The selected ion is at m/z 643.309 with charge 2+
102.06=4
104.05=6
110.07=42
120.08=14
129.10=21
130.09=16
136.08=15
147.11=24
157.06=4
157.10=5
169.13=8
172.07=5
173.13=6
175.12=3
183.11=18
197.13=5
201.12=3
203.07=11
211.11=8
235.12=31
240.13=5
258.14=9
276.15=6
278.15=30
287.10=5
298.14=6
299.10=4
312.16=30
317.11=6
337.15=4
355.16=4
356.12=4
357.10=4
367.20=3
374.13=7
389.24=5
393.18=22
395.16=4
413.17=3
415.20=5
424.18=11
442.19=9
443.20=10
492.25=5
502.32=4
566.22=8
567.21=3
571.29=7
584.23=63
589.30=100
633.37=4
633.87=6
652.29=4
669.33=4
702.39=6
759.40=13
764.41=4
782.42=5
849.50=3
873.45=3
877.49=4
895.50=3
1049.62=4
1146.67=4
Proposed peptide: (pyro)-QVSDNGLPVDMK
Confidence in the match: 99%
Mods: cyclisation to pyroglutamate on the N-terminus; Formula: C54H88N14O20S; Matched intensity: 65%; Backbone bonds with an ion: 10 of 11; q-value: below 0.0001; Order taken from the database: Q1-V2
Fragment annotation: M immonium at 104.05; y1-H2O at 129.10; y1-NH3 at 130.09; y1 at 147.11; internal PV-CO at 169.13; internal NG at 172.07; a2 at 183.11; internal PV at 197.13; internal SD at 203.07; b2 at 211.11; y2 at 278.15; internal DNG at 287.10; b3 at 298.14; internal SDN-H2O at 299.10; internal PVD at 312.16; internal SDN at 317.11; internal SDNG at 374.13; y3 at 393.18; b4-H2O at 395.16; b4 at 413.17; internal PVDM at 443.20; y4 at 492.25; b6-H2O at 566.22; b6-NH3 at 567.21; y5-H2O at 571.29; b6 at 584.23; y5 at 589.30; y6 at 702.39; y7 at 759.40; y8 at 873.45
Apparently also in the isolation window: HPSLSFILLEK, charge 2, m/z 642.37; its peaks: b2 at 235.12; y2 at 276.15; y3 at 389.24; y4 at 502.32; b6 at 669.33; b7 at 782.42; y7 at 849.50; b8 at 895.50; y9 at 1049.62; y10 at 1146.67

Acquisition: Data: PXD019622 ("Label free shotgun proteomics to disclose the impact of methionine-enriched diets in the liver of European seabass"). In terms of species, the sample is from Dicentrarchus labrax. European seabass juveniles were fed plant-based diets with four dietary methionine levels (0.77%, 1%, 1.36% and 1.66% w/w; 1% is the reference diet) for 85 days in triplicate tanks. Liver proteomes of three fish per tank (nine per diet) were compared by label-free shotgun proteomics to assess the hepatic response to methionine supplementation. Cleaved with trypsin. Note that the instrument was Q Exactive.